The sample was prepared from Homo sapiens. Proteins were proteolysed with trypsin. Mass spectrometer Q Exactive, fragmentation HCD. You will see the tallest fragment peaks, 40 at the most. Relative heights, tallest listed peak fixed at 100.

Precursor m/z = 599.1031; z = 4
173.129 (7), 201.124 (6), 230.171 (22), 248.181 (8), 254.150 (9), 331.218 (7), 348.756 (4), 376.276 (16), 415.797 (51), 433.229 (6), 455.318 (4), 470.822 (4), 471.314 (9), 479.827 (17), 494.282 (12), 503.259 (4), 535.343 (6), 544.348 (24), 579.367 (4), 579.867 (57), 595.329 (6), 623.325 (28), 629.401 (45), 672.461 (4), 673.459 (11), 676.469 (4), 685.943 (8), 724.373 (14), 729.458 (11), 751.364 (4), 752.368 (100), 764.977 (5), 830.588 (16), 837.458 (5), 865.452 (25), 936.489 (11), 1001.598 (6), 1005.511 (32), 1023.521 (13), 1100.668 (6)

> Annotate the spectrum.
376.276 -> y1, 830.588 -> y3, 415.797 -> y3++, 479.827 -> y4++, 544.348 -> y5++, 579.867 -> y6++, 629.401 -> y7++, 685.943 -> y8++, 729.458 -> y9++, 764.977 -> y10++, 331.218 -> b1, 494.282 -> b2, 623.325 -> b3, 752.368 -> b4, 865.452 -> b5, 936.489 -> b6, 1023.521 -> b7, 471.314 -> y4-NH3++, 535.343 -> y5-H2O++, 1005.511 -> b7-H2O, 595.329 -> a3, 724.373 -> a4, 837.458 -> a5, 173.129 -> SL-CO internal, 201.124 -> SL internal, 455.318 -> PK(+229.16) internal, 230.171 -> tag ion

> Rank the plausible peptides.
(+229.16)-TYEEIASLVAEQPK(+229.16)K(+229.16)
Probability: 99%

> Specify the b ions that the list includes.
b1, b2, b3, b4, b5, b6 and b7.

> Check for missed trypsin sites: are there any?
Uncut after K14; total 1.

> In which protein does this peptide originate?
Sorting nexin-9 (SNX9, Q9Y5X1), residues 470 to 484.

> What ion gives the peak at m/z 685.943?
m/z 685.943: y8++, the last 8 residues (LVAEQPKK), charge 2+.